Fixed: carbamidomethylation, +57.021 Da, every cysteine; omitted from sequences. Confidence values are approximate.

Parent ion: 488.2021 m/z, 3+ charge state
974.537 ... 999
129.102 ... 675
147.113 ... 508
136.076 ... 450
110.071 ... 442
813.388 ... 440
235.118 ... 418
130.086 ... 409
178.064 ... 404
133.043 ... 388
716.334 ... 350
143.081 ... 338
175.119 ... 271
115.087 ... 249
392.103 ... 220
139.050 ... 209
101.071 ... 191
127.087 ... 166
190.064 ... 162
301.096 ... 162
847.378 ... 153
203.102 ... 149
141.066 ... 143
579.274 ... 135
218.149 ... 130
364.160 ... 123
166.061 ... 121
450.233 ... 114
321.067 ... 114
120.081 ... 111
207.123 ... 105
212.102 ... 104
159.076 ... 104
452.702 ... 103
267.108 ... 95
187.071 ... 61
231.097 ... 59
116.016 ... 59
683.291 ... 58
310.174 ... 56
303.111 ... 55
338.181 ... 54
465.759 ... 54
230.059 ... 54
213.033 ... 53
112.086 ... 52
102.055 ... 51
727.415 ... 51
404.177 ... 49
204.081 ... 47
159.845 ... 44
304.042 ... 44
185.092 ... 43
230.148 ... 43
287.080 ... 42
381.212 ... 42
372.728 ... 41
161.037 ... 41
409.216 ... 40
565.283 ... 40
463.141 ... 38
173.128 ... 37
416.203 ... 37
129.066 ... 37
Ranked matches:
#1 TQSCCYLWCGK	0.60
Fragment ions:
974.537 ... 999 [?]
129.102 ... 675 [y1-H2O]
147.113 ... 508 [y1]
136.076 ... 450 [imm Y]
110.071 ... 442 [?]
813.388 ... 440 [?]
235.118 ... 418 [?]
130.086 ... 409 [y1-NH3]
178.064 ... 404 [?]
133.043 ... 388 [imm C(cam)]
716.334 ... 350 [?]
143.081 ... 338 [?]
175.119 ... 271 [?]
115.087 ... 249 [?]
392.103 ... 220 [?]
139.050 ... 209 [?]
101.071 ... 191 [imm Q]
127.087 ... 166 [?]
190.064 ... 162 [?]
301.096 ... 162 [?]
847.378 ... 153 [?]
203.102 ... 149 [?]
141.066 ... 143 [?]
579.274 ... 135 [?]
218.149 ... 130 [?]
364.160 ... 123 [y3]
166.061 ... 121 [?]
450.233 ... 114 [?]
321.067 ... 114 [?]
120.081 ... 111 [?]
207.123 ... 105 [?]
212.102 ... 104 [b2-H2O]
159.076 ... 104 [?]
452.702 ... 103 [?]
267.108 ... 95 [y4-NH3++]
187.071 ... 61 [?]
231.097 ... 59 [?]
116.016 ... 59 [?]
683.291 ... 58 [?]
310.174 ... 56 [?]
303.111 ... 55 [?]
338.181 ... 54 [?]
465.759 ... 54 [?]
230.059 ... 54 [?]
213.033 ... 53 [?]
112.086 ... 52 [?]
102.055 ... 51 [?]
727.415 ... 51 [?]
404.177 ... 49 [?]
204.081 ... 47 [?]
159.845 ... 44 [?]
304.042 ... 44 [?]
185.092 ... 43 [?]
230.148 ... 43 [?]
287.080 ... 42 [?]
381.212 ... 42 [?]
372.728 ... 41 [?]
161.037 ... 41 [?]
409.216 ... 40 [?]
565.283 ... 40 [?]
463.141 ... 38 [?]
173.128 ... 37 [?]
416.203 ... 37 [?]
129.066 ... 37 [?]

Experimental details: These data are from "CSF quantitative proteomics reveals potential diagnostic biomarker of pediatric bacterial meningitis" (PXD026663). The sample is from Homo sapiens. Digestion of the proteins employed trypsin. Data were collected on Q Exactive. The software merged each recognised isotope cluster into one peak at charge 1.